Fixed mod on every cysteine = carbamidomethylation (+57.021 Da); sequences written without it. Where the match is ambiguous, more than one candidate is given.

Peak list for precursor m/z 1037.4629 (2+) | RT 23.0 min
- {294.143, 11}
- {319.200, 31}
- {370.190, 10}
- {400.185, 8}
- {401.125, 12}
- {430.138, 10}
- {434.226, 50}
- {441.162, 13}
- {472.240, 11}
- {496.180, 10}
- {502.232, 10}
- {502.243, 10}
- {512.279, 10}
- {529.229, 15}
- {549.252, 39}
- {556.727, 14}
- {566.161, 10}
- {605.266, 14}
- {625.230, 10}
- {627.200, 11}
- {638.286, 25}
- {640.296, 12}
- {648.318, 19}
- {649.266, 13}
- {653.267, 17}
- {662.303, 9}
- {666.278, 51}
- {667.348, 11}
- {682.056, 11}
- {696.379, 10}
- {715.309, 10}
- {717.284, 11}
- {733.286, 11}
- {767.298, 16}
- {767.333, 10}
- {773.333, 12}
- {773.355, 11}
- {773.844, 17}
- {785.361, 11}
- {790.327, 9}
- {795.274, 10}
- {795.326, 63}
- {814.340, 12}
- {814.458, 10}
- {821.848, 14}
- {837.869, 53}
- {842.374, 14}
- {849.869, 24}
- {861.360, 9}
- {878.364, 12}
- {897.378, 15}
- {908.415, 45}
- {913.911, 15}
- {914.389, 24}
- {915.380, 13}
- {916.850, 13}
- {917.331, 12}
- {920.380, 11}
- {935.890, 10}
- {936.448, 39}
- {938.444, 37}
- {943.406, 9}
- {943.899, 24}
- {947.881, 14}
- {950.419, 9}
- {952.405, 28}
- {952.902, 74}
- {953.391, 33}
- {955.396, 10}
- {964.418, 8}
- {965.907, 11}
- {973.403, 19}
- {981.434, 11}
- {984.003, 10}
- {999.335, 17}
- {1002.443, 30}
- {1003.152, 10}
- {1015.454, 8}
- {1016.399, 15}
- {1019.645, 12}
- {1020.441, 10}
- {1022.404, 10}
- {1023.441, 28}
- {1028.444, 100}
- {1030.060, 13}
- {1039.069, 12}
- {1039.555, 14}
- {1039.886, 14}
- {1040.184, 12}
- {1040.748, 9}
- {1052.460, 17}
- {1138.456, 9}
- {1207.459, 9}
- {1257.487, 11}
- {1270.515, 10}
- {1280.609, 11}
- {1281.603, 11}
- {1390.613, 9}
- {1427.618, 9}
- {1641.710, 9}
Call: AVNDEHELDDCKVDDATK
Confidence: 99%
Mods: only the fixed ones
Theoretical neutral mass: 2072.8957 Da
Error: +7.5 ppm
Explained intensity: 41%
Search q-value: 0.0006
Neutral mass: 2072.911 Da
Assignments:
| m/z | ion |
|---|---|
| 319.200 | y3 |
| 434.226 | y4 |
| 549.252 | y5 |
| 648.318 | y6 |
| 936.448 | y8 |
| 640.296 | y11++ |
| 773.355 | y13++ |
| 837.869 | y14++ |
| 952.405 | y16++ |
| 400.185 | b4 |
| 529.229 | b5 |
| 666.278 | b6 |
| 795.326 | b7 |
| 908.415 | b8 |
| 1023.441 | b9 |
| 1138.456 | b10 |
| 878.364 | b15++ |
| 964.418 | b17++ |
| 1390.613 | y12-H2O |
| 943.406 | y16-H2O++ |
| 943.899 | y16-NH3++ |
| 649.266 | b6-NH3 |
| 955.396 | b17-H2O++ |
| 767.333 | a7 |
| 1028.444 | prec-H2O++ |
| 496.180 | int(NDEH) |

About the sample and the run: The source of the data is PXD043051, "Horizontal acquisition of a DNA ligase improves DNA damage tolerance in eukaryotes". The origin of the sample is Adineta vaga. Enzyme: trypsin. Spectra from timsTOF Pro.